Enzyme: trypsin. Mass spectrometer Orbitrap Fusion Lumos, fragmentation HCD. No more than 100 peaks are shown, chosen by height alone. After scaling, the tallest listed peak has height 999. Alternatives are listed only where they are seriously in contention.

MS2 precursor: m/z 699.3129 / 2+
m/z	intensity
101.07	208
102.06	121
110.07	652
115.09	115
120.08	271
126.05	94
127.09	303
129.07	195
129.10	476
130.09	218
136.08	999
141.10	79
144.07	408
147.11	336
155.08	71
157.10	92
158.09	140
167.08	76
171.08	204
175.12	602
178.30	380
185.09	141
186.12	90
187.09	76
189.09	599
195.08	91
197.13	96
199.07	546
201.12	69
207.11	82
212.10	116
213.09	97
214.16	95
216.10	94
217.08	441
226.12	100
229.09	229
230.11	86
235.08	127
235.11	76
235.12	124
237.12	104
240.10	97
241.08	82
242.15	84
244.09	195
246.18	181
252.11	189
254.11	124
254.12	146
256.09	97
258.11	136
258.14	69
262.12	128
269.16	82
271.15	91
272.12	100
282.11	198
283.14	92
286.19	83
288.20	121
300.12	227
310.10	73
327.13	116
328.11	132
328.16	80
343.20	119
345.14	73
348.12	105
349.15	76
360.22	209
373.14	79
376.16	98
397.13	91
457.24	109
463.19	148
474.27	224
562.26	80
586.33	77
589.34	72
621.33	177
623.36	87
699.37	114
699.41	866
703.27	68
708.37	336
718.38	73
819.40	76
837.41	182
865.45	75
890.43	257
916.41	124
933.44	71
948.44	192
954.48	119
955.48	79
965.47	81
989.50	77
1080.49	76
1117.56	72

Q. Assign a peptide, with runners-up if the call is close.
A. DTTDQESFNNVK
Reliability: high, 99%

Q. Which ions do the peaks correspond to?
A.
| m/z | ion |
|---|---|
| 189.09 | a2+ |
| 199.07 | b2-H2O+ |
| 129.10 | y1-H2O+ |
| 217.08 | b2+ |
| 147.11 | y1+ |
| 708.37 | y6+ |
| 120.08 | imm F |
| 300.12 | b3-H2O+ |
| 474.27 | y4+ |
| 130.09 | y1-NH3+ |
| 360.22 | y3+ |
| 101.07 | imm Q |
| 948.44 | y8-NH3+ |
| 837.41 | y7+ |
| 246.18 | y2+ |
| 621.33 | y5+ |
| 463.19 | int SFNN |
| 102.06 | imm E |
| 343.20 | y3-NH3+ |
| 327.13 | int TDQ-H2O |
| 457.24 | y4-NH3+ |
| 376.16 | int FNN |
| 965.47 | y8+ |
| 328.16 | int NNV |
| 373.14 | int DQE |
| 1080.49 | y9+ |
| 819.40 | y7-H2O+ |
| 349.15 | int SFN |
| 345.14 | int TDQ |

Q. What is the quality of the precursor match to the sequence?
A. Calc. m/z 699.3126, error +0.4 ppm.

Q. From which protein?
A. Ras-related protein Rab-1A (O3P69_010286, A0AAW0TTV4), residues 92 to 103; it is shared, with other genes numbering 1.

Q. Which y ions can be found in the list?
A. y1, y2, y3, y4, y5, y6, y7, y8 and y9.

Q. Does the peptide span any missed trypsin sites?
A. None present.